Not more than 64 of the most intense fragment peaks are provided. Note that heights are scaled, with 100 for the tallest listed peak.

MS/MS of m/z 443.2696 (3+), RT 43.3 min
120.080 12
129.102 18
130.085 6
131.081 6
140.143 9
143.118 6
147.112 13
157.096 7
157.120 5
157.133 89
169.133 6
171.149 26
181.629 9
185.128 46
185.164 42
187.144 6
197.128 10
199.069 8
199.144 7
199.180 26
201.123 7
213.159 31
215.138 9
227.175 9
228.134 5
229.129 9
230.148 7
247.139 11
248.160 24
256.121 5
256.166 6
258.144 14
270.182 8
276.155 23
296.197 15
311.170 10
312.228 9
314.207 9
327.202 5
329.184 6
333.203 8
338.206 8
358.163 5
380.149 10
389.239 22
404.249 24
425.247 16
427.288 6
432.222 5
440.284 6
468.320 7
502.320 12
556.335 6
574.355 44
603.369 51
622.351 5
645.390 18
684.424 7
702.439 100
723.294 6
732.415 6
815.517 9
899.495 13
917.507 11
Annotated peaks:
y6 574.355
a2 185.164
b2 213.159
y2 248.160
y4 404.249
y1-H2O 129.102
y7 645.390
internal GVT 258.144
y11-H2O 899.495
y1 147.112
y11 917.507
b3 312.228
internal LGV 270.182
y2-H2O 230.148
b5 468.320
internal VVG 256.166
y1-NH3 130.085
internal VVGA 327.202
internal VGA 228.134
Best match: IVVVGAGSAGLGVTK
Conf.: 99%
Modifications: none; Molecular formula: C59H106N16O18; Calculated monoisotopic mass: 1326.7871 Da; Share of listed intensity explained: 31%; Backbone bonds with an ion: 9 of 14; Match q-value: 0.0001; Observed mass: 1326.787 Da; Residues whose order the peaks leave open: I1-V2, A6-S8, G10-L11, G12-V13
Probably mixed in: ALVTLIEK (2+), giving b2 185.128, y2 276.155, y3 389.239, y4 502.320, y5 603.369, y6 702.439, y7 815.517

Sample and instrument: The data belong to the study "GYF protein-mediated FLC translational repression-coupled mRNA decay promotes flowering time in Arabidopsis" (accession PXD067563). The sample derives from Arabidopsis thaliana. Sample conditions: material: seedlings; time: 1 week old; genotype: wild type; treatment: GFP-Trap pull-down; extract: GFP-Trap immunoprecipitate, on-bead digest. Proteins were cut into peptides with trypsin. Setup: Orbitrap Eclipse, HCD.